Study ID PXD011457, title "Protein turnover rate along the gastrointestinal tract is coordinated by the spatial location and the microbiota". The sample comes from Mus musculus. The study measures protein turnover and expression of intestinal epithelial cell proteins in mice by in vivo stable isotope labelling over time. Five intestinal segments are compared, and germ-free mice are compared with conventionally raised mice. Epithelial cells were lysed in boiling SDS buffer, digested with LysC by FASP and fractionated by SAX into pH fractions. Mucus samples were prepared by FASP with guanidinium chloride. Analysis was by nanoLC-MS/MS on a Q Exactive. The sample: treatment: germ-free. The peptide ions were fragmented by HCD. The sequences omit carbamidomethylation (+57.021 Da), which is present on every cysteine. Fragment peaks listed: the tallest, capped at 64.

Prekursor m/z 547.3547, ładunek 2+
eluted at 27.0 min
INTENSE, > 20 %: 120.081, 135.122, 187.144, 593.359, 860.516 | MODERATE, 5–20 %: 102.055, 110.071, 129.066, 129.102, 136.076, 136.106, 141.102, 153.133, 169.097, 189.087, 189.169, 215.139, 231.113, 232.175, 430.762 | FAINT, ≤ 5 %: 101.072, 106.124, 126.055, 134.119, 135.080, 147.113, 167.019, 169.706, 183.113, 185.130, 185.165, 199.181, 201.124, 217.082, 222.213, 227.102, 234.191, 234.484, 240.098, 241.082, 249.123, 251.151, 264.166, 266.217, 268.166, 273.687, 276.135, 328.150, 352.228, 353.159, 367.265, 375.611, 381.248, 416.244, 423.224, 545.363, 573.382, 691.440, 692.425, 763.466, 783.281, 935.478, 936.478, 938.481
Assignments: 153.13 [y1], 266.22 [y2], 367.27 [y3], 593.36 [y5], 692.43 [y6], 763.47 [y7], 860.52 [y8], 430.76 [y8 2+], 234.19 [b2], 135.12 [y1-H2O], 136.11 [y1-NH3], 268.17 [int VPA], 328.15 [int PET], 102.06 [imm. E]
Best match: K[+6.0201]VPAVPETLK[+6.0201]
Confidence in the match: high
Other possibilities: none
Modifications: a heavy SILAC label on K1 and a heavy SILAC label on K10 | Elemental formula: C38[13C]12H88N12O14 | Error: +0.3 ppm | Intensity explained: 44% | Bonds covered: 7 of 9 | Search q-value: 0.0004 | Protein match: Large ribosomal subunit protein uL30 (Rpl7, P14148) | Measured neutral mass: 1092.695 Da